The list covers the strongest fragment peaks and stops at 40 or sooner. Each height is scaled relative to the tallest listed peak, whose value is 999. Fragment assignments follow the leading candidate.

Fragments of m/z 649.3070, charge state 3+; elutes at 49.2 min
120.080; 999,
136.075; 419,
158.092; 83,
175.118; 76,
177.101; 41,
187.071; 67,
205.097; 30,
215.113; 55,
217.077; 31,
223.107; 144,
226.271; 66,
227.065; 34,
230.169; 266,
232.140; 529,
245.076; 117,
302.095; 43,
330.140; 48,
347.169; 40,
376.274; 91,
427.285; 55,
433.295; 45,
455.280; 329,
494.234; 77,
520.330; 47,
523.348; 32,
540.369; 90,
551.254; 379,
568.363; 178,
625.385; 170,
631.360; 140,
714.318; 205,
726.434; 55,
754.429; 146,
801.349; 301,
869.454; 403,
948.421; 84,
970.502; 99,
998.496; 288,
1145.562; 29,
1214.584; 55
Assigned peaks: y1 +R (175.118), y2 +G (232.140), y3 +D (347.169), y4 +F (494.234), y5 +G (551.254), y6 +Y (714.318), y7 +S (801.349), y8 +F (948.421), b2 +[+229.1629]-PQ (455.280), b3 +L (568.363), b4 +G (625.385), b5 +E (754.429), b6 +D (869.454), b7 +E (998.496), b8 +F (1145.562), y1-NH3 (158.092), y2-NH3 (215.113), y3-NH3 (330.140), b9-H2O (1214.584), a2 (427.285), a3 (540.369), a5 (726.434), a7 (970.502), GF-CO internal (177.101), GE internal (187.071), GF internal (205.097), ED-H2O internal (227.065), ED internal (245.076), GED internal (302.095), imm F (120.080), imm Y (136.075), tag ion (230.169)
Assignment: [+229.1629]-PQLGEDEFSYGFDGR
Confidence: firm
PTMs: a TMT 6/10/11-plex tag on the N-terminus; Calculated monoisotopic mass: 1944.9057 Da; Backbone bonds with an ion: 13 of 14; From protein: Heterogeneous nuclear ribonucleoprotein U-like protein 2 (HNRNPUL2, Q1KMD3); Location: 325-339; Taxon: Homo sapiens; Observed mass: 1944.899 Da

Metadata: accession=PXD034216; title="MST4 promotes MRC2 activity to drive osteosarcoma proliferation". The sample is from Homo sapiens. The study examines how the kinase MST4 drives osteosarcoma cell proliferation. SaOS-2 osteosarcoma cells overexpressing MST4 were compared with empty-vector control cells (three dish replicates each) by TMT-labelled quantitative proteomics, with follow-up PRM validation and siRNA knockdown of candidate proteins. Conditions of this sample: strain: SaOS-2; material: osteosarcoma cells; tmt mix: MST4 overexpression and empty vector control, three replicates each. Digestion of the proteins employed trypsin. Setup: Orbitrap Fusion, HCD.